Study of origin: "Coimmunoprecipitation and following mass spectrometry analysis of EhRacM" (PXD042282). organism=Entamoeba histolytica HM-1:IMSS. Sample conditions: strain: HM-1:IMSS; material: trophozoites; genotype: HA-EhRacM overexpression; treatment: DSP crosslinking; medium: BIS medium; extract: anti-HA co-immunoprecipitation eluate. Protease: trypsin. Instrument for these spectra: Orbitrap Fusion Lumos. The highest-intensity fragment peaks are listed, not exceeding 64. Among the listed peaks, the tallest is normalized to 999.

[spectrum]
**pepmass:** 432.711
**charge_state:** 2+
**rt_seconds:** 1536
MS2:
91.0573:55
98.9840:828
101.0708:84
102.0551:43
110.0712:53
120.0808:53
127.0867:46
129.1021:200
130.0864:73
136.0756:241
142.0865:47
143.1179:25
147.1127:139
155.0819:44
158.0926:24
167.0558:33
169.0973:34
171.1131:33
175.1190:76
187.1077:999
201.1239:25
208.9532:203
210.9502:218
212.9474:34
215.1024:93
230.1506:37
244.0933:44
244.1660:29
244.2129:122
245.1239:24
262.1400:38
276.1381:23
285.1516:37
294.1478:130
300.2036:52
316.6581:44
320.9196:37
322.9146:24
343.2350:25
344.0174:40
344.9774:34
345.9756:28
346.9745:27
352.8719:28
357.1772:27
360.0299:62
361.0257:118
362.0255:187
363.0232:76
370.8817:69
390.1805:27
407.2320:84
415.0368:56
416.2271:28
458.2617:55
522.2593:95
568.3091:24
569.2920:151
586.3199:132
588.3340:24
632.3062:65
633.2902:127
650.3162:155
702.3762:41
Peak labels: 147.1127: y1 +K, 294.1478: y2 +M[Oxidation], 407.2320: y3 +I, 522.2593: y4 +D, 650.3162: y5 +Q, 215.1024: b2 +DV, 129.1021: y1-H2O, 130.0864: y1-NH3, 230.1506: y2-CH4SO, 276.1381: y2-H2O, 343.2350: y3-CH4SO, 458.2617: y4-CH4SO, 586.3199: y5-CH4SO, 632.3062: y5-H2O, 633.2902: y5-NH3, 316.6581: y5-H2O²⁺, 187.1077: a2, 357.1772: internal QDI, 101.0708: immonium Q
Assignment: DVQDIM[Oxidation]K
Assignment confidence: almost certain, 99%
Molecular formula: C35H61N9O14S
Matched intensity: 42%
Protein: Uncharacterized protein (EHI_010010, C4M0R5)
Taxon: Entamoeba histolytica
Observed mass: 863.407 Da
Residues the ladder does not order: D1-V2